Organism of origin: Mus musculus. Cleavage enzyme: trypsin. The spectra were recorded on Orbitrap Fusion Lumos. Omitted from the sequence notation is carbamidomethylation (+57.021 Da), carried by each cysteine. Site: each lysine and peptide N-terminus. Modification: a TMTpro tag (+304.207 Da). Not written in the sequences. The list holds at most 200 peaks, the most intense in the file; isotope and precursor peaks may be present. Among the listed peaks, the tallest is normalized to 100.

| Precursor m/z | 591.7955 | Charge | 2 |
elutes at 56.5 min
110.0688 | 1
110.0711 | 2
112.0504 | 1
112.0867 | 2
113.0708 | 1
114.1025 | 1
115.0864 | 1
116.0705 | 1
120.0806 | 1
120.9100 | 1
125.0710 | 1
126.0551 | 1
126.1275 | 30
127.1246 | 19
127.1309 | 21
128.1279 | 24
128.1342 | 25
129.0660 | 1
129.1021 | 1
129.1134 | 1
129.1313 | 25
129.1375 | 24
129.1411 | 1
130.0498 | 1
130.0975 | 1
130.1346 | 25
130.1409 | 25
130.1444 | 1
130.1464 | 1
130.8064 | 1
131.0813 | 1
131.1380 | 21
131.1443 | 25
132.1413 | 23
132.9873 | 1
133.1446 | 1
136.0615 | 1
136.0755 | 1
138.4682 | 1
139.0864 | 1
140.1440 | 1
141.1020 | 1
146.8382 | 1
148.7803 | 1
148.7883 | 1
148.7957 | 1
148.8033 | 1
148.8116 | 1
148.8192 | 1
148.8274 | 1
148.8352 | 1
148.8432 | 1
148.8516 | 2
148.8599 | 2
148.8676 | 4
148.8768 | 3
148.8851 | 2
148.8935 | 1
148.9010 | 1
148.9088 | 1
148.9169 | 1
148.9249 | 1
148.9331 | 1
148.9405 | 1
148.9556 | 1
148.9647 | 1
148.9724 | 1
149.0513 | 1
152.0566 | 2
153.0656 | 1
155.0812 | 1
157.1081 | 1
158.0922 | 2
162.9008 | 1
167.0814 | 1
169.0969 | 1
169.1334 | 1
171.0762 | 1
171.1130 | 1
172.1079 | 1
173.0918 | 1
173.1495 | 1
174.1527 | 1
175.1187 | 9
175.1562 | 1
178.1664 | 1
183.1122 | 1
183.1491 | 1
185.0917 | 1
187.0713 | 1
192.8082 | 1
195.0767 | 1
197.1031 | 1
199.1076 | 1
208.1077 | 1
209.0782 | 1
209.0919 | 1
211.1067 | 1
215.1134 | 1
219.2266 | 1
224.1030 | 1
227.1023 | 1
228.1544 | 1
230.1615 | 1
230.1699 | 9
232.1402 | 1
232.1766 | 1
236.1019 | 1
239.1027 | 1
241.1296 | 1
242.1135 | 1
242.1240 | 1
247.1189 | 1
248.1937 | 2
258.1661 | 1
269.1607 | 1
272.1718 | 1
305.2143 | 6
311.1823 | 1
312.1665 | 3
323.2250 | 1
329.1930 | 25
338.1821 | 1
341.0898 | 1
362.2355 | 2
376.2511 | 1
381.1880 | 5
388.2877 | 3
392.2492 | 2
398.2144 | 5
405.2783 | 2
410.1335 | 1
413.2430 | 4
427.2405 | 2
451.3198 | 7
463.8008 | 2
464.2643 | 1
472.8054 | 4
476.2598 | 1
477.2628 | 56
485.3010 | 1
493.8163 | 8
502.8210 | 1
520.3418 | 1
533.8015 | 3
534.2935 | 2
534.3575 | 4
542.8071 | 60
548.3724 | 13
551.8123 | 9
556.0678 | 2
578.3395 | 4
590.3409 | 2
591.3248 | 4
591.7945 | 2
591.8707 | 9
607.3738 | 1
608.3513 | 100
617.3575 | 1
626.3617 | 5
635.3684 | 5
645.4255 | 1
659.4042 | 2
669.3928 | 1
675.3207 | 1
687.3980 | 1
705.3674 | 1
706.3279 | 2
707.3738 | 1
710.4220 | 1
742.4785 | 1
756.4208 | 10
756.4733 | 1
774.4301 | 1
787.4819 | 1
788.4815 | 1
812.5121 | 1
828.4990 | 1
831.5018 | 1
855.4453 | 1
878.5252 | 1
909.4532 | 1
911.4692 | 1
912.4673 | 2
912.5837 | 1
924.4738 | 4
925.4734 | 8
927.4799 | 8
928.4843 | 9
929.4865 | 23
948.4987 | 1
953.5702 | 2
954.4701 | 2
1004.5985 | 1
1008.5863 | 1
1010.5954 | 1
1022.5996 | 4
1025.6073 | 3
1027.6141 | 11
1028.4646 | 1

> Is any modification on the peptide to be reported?
Yes (phosphorylation on S5).

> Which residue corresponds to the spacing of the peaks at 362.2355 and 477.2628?
The two peaks differ by 115.0273; this matches aspartate (D), residue mass 115.0269.

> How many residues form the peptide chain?
The peptide has 8 residues.

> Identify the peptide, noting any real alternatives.
GDPLS(+79.97)PGR (prob. 98%)

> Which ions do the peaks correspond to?
175.1187 is y1 | 232.1402 is y2 | 329.1930 is y3 | 706.3279 is y6 | 362.2355 is b1 | 477.2628 is b2 | 687.3980 is b4 | 157.1081 is y1-H2O | 158.0922 is y1-NH3 | 215.1134 is y2-NH3 | 311.1823 is y3-H2O | 312.1665 is y3-NH3 | 398.2144 is y4-H3PO4 | 608.3513 is y6-H3PO4 | 669.3928 is b4-H2O | 756.4208 is b5-H3PO4 | 659.4042 is a4 | 542.8071 is parent-H3PO4 2+ | 591.7945 is parent 2+ | 155.0812 is int(PG) | 112.0867 is imm R-NH3 | 129.1134 is imm R | 305.2143 is tag ion | 126.1275 is reporter | 127.1246 is reporter | 127.1309 is reporter | 128.1279 is reporter | 128.1342 is reporter | 129.1313 is reporter | 129.1375 is reporter | 129.1411 is reporter | 130.1346 is reporter | 130.1409 is reporter | 130.1444 is reporter | 130.1464 is reporter | 131.1380 is reporter | 131.1443 is reporter | 132.1413 is reporter | 133.1446 is reporter